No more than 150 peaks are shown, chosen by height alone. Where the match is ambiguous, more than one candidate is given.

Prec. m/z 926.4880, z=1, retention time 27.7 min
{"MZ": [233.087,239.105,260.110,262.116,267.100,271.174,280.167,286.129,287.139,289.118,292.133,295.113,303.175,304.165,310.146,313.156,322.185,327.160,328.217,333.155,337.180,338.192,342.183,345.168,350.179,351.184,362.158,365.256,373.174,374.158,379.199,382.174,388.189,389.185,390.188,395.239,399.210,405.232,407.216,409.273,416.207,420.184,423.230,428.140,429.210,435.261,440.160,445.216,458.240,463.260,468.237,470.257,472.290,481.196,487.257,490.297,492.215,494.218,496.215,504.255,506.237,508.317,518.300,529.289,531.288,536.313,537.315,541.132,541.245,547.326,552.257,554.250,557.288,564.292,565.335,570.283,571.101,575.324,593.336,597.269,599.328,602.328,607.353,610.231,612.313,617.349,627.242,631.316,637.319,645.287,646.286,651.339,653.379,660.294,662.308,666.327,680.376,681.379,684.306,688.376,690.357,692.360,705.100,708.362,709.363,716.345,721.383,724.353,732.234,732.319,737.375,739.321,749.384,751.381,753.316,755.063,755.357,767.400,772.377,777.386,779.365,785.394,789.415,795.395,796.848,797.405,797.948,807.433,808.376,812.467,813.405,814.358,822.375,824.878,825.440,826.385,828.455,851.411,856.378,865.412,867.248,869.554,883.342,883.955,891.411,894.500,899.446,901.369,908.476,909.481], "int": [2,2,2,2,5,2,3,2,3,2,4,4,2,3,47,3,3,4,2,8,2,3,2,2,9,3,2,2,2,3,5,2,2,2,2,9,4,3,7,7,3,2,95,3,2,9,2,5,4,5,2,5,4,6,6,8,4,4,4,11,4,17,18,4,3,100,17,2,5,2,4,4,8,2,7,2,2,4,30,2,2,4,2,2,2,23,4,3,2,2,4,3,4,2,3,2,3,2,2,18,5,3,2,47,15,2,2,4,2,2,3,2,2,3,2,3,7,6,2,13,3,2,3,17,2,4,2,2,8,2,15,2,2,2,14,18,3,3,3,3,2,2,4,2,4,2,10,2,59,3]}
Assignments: 310.15 -> b3, 322.19 -> HAL internal, 373.17 -> y4-H2O, 395.24 -> a4, 423.23 -> b4, 435.26 -> HALL internal, 504.26 -> y5, 508.32 -> a5, 518.30 -> b5-H2O, 536.31 -> b5, 537.32 -> b5+i, 565.34 -> a6, 575.32 -> b6-H2O, 593.34 -> b6, 599.33 -> y6-H2O, 617.35 -> y6, 680.38 -> a7, 681.38 -> a7+i, 688.38 -> y7, 690.36 -> b7-H2O, 708.36 -> b7, 709.36 -> b7+i, 767.40 -> a8, 777.39 -> b8-H2O, 795.40 -> b8, 807.43 -> y8-H2O, 825.44 -> y8, 908.48 -> precursor-H2O, 909.48 -> precursor-H2O+i
Sequence: THALLGDSL (high, 99%)
Modifications: none
Molecular formula: C40H67N11O14
Cleavages seen: 8 of 8
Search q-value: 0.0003
Protein match: Mini-chromosome maintenance complex-binding protein (MCMBP, Q9BTE3)
Location: 356-364
Organism: Homo sapiens

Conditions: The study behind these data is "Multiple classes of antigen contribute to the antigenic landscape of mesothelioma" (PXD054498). The sample was prepared from Homo sapiens. Conditions of this sample: material: pleural effusion cells; clinical group: epithelioid malignant pleural mesothelioma; extract: HLA class I peptides (W6/32 immunoprecipitation). The spectra come from peptides that were not subjected to protease digestion. Data were collected on Bruker Daltonics timsTOF series.